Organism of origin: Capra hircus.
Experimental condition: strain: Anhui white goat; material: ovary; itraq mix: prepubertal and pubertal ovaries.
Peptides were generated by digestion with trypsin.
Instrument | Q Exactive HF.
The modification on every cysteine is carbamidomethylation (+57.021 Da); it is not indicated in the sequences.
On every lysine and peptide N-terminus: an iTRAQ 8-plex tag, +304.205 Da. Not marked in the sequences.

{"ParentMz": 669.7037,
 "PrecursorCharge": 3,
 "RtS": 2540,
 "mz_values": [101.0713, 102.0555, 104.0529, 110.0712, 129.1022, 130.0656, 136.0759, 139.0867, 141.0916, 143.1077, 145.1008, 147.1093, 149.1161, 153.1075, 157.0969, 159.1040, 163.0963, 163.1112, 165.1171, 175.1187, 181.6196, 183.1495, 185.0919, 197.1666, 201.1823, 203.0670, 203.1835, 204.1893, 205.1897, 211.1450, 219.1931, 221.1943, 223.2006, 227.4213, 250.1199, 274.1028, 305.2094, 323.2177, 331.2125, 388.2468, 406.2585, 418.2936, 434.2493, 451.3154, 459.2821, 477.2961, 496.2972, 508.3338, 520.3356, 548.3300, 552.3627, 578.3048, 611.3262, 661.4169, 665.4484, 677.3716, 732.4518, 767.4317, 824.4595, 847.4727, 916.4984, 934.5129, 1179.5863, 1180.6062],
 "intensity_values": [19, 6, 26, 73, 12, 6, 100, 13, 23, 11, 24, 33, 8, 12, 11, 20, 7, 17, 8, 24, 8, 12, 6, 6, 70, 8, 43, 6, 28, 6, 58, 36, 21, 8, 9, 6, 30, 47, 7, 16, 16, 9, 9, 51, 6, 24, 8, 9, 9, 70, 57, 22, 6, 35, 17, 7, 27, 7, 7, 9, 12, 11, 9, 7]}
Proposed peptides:
  TAAIAN[+0.9840]SMNYLTK (almost certain, 99%)
Calculated monoisotopic mass: 2006.0968 Da
Error: -3.7 ppm
Matched intensity: 39%
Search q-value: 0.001
Measured neutral mass: 2006.089 Da
Explained peaks: 451.3154 y1, 552.3627 y2, 665.4484 y3, 406.2585 b1, 477.2961 b2, 548.3300 b3, 661.4169 b4, 732.4518 b5, 847.4727 b6, 934.5129 b7, 1179.5863 b9, 459.2821 b2-18, 916.4984 b7-18, 520.3356 a3, 274.1028 AN[+0.9840]S internal, 104.0529 M immonium, 136.0759 Y immonium, 305.2094 intact tag